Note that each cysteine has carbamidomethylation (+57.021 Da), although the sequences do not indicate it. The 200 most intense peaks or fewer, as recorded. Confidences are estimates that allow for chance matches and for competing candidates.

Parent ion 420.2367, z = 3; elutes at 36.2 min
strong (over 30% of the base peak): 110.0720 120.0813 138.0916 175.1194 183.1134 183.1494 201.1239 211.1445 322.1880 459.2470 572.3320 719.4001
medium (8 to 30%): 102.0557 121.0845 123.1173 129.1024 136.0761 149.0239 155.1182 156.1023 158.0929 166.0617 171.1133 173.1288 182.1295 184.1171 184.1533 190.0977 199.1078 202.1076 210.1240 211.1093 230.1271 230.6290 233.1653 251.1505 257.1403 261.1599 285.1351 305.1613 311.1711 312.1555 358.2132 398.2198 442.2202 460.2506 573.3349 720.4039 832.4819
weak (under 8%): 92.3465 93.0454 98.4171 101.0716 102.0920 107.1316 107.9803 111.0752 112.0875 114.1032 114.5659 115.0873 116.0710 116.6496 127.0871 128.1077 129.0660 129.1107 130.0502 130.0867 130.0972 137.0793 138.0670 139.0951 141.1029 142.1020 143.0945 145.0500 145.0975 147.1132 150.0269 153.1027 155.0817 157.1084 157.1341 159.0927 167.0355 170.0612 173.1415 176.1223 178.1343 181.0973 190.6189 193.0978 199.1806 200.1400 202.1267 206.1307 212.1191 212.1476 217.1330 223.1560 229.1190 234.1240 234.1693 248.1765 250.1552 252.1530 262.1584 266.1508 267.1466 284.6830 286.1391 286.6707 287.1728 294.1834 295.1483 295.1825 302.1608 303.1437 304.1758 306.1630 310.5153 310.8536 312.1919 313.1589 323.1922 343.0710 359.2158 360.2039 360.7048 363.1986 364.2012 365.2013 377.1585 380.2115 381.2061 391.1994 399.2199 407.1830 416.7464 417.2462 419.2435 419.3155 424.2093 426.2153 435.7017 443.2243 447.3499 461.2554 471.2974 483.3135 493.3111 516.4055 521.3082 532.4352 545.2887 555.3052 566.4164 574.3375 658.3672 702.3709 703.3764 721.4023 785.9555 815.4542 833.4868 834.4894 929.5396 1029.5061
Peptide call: Q[+0.9840]VTPLFIHFR
Match confidence: 0.80
Close rivals: QVTPLFIHFR with an M+1 precursor (confidence 0.20)
Deamidation and a 13C precursor both add about 1 Da.
Neutral mass: 1257.688 Da
Fragment annotation for the first candidate:
m/z 183.1494: int PL-28
m/z 120.0813: imm(F)
m/z 110.0720: imm(H)
m/z 175.1194: y1
m/z 201.1239: a2
m/z 459.2470: y3
m/z 719.4001: y5
m/z 211.1445: int PL
m/z 322.1880: y2
m/z 572.3320: y4
m/z 233.1653: int LF-28
m/z 230.1271: y3^2+
m/z 102.0557: a1
m/z 720.4039: y5 isotope
m/z 171.1133: int TP-28
m/z 398.2198: int FIH
m/z 285.1351: int HF
m/z 442.2202: y3-17
m/z 251.1505: int IH
m/z 460.2506: y3 isotope
m/z 832.4819: y6
m/z 257.1403: int HF-28
m/z 211.1093: b2-18
m/z 573.3349: y4 isotope
m/z 184.1533: int PL-28 isotope
m/z 261.1599: int LF
m/z 358.2132: int PLF
m/z 158.0929: y1-17
m/z 305.1613: y2-17
m/z 230.6290: y3^2+ isotope
m/z 121.0845: imm(F) isotope
m/z 199.1078: int TP
m/z 312.1555: b3-18
m/z 181.0973: int TP-18
m/z 833.4868: y6 isotope
m/z 323.1922: y2 isotope
m/z 399.2199: int FIH isotope
m/z 443.2243: y3-17 isotope
m/z 111.0752: imm(H) isotope
m/z 112.0875: imm(R-17)
m/z 212.1476: int PL isotope
m/z 202.1267: a2 isotope
m/z 702.3709: y5-17
m/z 721.4023: y5 2nd isotope
m/z 234.1693: int LF-28 isotope
m/z 360.2039: y5^2+
m/z 312.1919: int TPL
m/z 229.1190: b2
m/z 555.3052: y4-17
m/z 176.1223: y1 isotope
m/z 252.1530: int IH isotope
m/z 294.1834: int TPL-18
m/z 223.1560: int IH-28
m/z 286.1391: int HF isotope
m/z 286.6707: y4^2+
m/z 416.7464: y6^2+
m/z 157.1084: y1-18
m/z 461.2554: y3 2nd isotope
m/z 834.4894: y6 2nd isotope
m/z 360.7048: y5^2+ isotope
m/z 703.3764: y5-17 isotope
m/z 359.2158: int PLF isotope
m/z 310.5153: y7^3+
m/z 306.1630: y2-17 isotope
m/z 815.4542: y6-17
m/z 545.2887: int FIHF
m/z 574.3375: y4 2nd isotope
m/z 929.5396: y7
m/z 304.1758: y2-18
m/z 313.1589: b3-18 isotope
m/z 287.1728: y4^2+ isotope
m/z 471.2974: int PLFI
m/z 417.2462: y6^2+ isotope

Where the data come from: Organism: Homo sapiens. The sample: material: urinary exosomes. Digested with trypsin. The peptide ions were fragmented by HCD.